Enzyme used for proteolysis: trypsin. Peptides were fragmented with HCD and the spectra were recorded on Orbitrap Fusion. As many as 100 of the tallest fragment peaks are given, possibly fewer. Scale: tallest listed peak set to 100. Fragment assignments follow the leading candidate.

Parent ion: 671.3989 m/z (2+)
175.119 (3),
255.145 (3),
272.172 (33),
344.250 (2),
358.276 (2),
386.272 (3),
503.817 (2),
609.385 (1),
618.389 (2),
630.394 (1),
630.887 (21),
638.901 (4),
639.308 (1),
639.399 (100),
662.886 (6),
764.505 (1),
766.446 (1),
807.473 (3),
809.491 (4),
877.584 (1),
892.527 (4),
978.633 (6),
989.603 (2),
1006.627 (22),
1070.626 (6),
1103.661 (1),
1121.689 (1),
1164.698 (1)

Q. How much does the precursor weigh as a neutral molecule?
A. 1340.783 Da = 2 × (m/z − 1.00728).

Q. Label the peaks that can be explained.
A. y1 = 175.119, y2 = 272.172, y7 = 809.491, b1 = 386.272, b7 = 1070.626, y2-NH3 = 255.145, y8-CH4SO = 892.527, b6-CH4SO = 877.584, b7-CH4SO = 1006.627, a1 = 358.276, parent-CH4SO++ = 639.399, parent-NH3++ = 662.886

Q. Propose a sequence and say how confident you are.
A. (+229.16)-RM(+15.99)PVVIEPR
Match confidence: very strong, 99%

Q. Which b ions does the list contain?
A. b1 and b7.

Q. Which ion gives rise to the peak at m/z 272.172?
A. The annotation at m/z 272.172 is y2, which stands for the last 2 residues (PR), charge 1+.

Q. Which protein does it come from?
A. Uncharacterized protein (CHLRE_09g392867v5, A0A2K3DCH9), residues 2723 to 2731; the same sequence is also encoded elsewhere (other genes: 1).